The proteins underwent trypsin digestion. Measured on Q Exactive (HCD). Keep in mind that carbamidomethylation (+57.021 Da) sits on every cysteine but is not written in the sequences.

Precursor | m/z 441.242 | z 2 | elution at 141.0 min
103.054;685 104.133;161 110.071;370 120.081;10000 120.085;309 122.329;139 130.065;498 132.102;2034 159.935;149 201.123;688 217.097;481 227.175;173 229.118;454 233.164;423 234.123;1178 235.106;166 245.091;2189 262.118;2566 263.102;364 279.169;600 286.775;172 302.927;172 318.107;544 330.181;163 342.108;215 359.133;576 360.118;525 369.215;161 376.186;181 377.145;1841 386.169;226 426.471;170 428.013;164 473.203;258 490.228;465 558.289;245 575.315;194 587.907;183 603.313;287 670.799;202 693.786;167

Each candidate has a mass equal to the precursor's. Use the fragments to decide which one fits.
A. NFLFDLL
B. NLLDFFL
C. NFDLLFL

Candidate C: NFDLLFL. Counting the matched b and y ions gives 2 for A, 3 for B and 6 for C.

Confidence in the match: 98%
Fragment ions:
132.102 → y1
279.169 → y2
262.118 → b2
377.145 → b3
490.228 → b4
603.313 → b5
245.091 → b2-17
359.133 → b3-18
360.118 → b3-17
473.203 → b4-17
234.123 → a2
575.315 → a5
201.123 → internal DL-28
227.175 → internal LL
229.118 → internal DL
235.106 → internal FD-28
263.102 → internal FD
376.186 → internal FDL
120.081 → imm(F)